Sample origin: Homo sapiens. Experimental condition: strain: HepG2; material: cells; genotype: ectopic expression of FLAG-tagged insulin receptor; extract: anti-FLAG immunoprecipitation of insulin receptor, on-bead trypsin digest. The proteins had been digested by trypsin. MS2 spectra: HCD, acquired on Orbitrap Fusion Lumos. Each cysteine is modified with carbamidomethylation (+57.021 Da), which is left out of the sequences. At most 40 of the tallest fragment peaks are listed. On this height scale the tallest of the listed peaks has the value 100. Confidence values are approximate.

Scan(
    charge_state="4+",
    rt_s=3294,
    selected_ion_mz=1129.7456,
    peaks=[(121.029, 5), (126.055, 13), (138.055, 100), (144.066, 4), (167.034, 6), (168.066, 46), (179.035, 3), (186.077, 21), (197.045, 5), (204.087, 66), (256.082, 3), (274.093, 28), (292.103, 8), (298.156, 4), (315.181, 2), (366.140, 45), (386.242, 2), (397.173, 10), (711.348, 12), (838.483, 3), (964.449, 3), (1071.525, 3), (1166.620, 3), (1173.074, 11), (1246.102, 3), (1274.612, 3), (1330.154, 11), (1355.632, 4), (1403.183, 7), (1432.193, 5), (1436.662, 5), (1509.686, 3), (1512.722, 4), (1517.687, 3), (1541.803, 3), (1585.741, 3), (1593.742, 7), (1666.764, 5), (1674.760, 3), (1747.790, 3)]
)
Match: unknown
Precursor neutral mass: 4514.953 Da